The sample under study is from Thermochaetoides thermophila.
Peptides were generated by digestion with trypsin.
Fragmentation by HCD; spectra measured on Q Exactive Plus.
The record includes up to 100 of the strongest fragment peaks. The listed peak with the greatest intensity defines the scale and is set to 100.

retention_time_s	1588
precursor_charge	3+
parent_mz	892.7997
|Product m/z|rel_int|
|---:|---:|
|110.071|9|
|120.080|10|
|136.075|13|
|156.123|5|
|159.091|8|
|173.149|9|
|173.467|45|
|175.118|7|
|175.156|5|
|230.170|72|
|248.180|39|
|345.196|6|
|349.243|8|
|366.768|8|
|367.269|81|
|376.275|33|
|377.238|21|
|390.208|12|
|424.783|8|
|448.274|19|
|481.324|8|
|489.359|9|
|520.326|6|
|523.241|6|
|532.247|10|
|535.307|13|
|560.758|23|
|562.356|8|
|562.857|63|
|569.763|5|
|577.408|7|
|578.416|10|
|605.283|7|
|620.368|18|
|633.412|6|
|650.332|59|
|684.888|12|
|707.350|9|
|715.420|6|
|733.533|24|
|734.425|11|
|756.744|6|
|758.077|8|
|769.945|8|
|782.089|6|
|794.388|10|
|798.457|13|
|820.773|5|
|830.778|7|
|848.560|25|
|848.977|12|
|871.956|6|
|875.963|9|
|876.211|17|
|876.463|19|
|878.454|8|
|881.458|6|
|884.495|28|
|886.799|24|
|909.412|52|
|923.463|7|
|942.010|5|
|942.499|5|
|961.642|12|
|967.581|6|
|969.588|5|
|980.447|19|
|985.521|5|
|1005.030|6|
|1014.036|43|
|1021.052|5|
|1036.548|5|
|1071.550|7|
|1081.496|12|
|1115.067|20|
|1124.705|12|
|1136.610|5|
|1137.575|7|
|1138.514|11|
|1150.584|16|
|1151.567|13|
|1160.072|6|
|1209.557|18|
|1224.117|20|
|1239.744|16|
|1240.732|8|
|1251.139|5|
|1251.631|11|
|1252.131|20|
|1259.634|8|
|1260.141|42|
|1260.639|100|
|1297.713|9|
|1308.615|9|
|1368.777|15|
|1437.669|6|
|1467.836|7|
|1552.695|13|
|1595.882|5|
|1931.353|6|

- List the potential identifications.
  (+229.16)-FASDGSDATGAVEDYIDK(+229.16)K(+229.16) (prob. 0.99)

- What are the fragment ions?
  - y1, 376.275
- y2, 733.533
- y2^2+, 367.269
- y3, 848.560
- y3^2+, 424.783
- y4, 961.642
- y4^2+, 481.324
- y5, 1124.705
- y5^2+, 562.857
- y6, 1239.744
- y6^2+, 620.368
- y7, 1368.777
- y7^2+, 684.888
- y8, 1467.836
- y8^2+, 734.425
- y9^2+, 769.945
- y10^2+, 798.457
- y11^2+, 848.977
- y12^2+, 884.495
- y13^2+, 942.010
- y14^2+, 985.521
- y15^2+, 1014.036
- y16^2+, 1071.550
- y17^2+, 1115.067
- y18^2+, 1150.584
- b1, 377.238
- b2, 448.274
- b3, 535.307
- b4, 650.332
- b5, 707.350
- b6, 794.388
- b7, 909.412
- b8, 980.447
- b9, 1081.496
- b10, 1138.514
- b11, 1209.557
- b12, 1308.615
- b13, 1437.669
- b14, 1552.695
- y15-H2O^2+, 1005.030
- a1, 349.243
- p-H2O^3+, 886.799
- immonium F, 120.080
- immonium Y, 136.075
- whole tag, 230.170

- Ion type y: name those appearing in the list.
  y1, y2, y3, y4, y5, y6, y7, y8, y9, y10, y11, y12, y13, y14, y15, y16, y17 and y18.

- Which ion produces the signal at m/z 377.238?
  m/z 377.238 corresponds to b1, i.e. the first residue (F), charge 1+.